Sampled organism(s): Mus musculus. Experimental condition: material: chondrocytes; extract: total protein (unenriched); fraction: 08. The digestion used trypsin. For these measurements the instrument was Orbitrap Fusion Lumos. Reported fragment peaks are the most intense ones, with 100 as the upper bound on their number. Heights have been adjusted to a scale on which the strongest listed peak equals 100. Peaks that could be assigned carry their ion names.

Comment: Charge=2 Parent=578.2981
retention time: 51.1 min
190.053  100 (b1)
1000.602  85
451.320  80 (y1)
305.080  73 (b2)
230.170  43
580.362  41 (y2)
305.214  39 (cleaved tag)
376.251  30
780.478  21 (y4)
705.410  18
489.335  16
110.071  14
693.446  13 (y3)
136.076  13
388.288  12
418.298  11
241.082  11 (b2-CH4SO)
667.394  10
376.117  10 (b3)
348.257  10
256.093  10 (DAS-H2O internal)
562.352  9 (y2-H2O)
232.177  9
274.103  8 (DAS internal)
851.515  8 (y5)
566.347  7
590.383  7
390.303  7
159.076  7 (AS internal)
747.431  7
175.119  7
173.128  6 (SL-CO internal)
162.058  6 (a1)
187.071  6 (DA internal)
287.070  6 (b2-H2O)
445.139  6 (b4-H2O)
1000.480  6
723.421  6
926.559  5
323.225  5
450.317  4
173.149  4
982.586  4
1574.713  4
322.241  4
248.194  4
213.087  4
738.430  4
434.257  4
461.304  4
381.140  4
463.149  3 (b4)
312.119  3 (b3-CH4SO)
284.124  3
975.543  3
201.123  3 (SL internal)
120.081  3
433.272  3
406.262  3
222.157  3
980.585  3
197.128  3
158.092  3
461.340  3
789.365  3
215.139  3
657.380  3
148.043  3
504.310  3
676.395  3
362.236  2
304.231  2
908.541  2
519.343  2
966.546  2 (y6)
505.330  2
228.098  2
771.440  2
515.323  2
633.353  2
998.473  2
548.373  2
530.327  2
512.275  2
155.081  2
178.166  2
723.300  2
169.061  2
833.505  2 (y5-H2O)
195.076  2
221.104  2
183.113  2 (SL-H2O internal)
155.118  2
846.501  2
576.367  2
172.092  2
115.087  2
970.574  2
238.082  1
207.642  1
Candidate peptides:
  [Acetyl]-M[Oxidation]DASLEK[TMTpro] (0.99)
Bond coverage: 6 of 6 | Source protein: Pyridoxal-dependent decarboxylase domain-containing protein 1 (Pdxdc1, Q99K01) | Measured neutral mass: 1154.582 Da | Residues the ladder does not order: none